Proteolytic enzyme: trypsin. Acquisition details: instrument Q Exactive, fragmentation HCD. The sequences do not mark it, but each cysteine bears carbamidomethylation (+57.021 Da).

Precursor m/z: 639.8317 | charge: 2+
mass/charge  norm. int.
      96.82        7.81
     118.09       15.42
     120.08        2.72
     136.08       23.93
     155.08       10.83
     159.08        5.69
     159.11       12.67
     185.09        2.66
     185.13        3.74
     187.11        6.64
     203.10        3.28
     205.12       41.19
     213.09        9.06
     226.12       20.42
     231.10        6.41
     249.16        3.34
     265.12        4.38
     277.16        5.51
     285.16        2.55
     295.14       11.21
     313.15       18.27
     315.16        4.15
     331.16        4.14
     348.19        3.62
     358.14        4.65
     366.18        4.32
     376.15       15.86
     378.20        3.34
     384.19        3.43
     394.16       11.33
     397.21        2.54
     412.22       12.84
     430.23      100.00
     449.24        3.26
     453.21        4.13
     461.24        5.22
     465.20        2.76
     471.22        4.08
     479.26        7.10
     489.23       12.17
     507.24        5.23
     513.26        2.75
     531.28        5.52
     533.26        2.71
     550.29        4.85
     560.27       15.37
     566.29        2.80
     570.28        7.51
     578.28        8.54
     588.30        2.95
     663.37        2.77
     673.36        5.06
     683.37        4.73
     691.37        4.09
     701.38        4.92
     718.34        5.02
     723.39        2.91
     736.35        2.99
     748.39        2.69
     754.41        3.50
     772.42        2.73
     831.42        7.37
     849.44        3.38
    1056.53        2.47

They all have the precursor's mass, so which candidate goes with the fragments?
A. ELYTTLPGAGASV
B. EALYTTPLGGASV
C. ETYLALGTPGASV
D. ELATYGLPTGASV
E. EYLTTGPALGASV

Choice C (ETYLALGTPGASV).

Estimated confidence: 0.99
Assignments: y5 at 430.23; y2 at 205.12; imm(Y) at 136.08; int(PGA) at 226.12; int(GTPG) at 313.15; b3-H2O at 376.15; y1 at 118.09; b5-H2O at 560.27; y5-H2O at 412.22; b4-H2O at 489.23; b3 at 394.16; int(PG) at 155.08; b2-H2O at 213.09; b5 at 578.28; y7-H2O at 570.28; b8-H2O at 831.42; y2-H2O at 187.11; b2 at 231.10; int(GT) at 159.08; y6 at 531.28; int(YL) at 277.16; b4 at 507.24; b6-H2O at 673.36; y8 at 701.38; y8-H2O at 683.37; int(TY) at 265.12; y4-H2O at 315.16; b6 at 691.37; int(LA) at 185.13; int(YLA) at 348.19; y9-H2O at 754.41; b8 at 849.44; int(YL-CO) at 249.16; int(TYL) at 378.20; a2 at 203.10; int(TYLA) at 449.24; y7 at 588.30; a6 at 663.37; y6-H2O at 513.26; y9 at 772.42; b7 at 748.39; b11-H2O at 1056.53